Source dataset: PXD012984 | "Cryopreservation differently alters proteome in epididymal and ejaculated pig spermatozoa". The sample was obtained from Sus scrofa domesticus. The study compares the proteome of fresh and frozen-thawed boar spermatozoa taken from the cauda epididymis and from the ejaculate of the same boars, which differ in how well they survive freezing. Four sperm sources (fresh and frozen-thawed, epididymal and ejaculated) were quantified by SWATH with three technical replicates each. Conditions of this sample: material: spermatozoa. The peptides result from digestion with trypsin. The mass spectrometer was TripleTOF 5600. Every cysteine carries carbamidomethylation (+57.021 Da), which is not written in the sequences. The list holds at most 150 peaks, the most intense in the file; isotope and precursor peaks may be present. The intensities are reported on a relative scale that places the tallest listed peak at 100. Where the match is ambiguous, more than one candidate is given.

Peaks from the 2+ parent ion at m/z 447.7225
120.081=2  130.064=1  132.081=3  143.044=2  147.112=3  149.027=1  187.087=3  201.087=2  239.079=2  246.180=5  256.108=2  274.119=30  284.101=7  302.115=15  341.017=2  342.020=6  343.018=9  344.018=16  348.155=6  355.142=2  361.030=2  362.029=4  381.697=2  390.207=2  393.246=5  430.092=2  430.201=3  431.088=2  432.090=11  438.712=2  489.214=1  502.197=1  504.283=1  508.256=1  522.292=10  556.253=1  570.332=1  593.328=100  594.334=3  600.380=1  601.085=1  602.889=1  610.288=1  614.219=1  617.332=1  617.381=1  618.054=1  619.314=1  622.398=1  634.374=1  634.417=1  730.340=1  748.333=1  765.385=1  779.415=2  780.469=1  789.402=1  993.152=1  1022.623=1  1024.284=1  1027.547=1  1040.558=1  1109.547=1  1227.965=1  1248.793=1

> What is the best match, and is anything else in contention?
  DWAEFVK - 99%

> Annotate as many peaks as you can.
147.112 -> y1, 246.180 -> y2, 393.246 -> y3, 522.292 -> y4, 593.328 -> y5, 779.415 -> y6, 390.207 -> y6^2+, 302.115 -> b2, 502.197 -> b4, 748.333 -> b6, 504.283 -> y4-18, 381.697 -> y6-17^2+, 284.101 -> b2-18, 355.142 -> b3-18, 274.119 -> a2, 438.712 -> prec-18^2+, 201.087 -> internal-AE, 348.155 -> internal-AEF, 120.081 -> F immonium, 594.334 -> y5 13C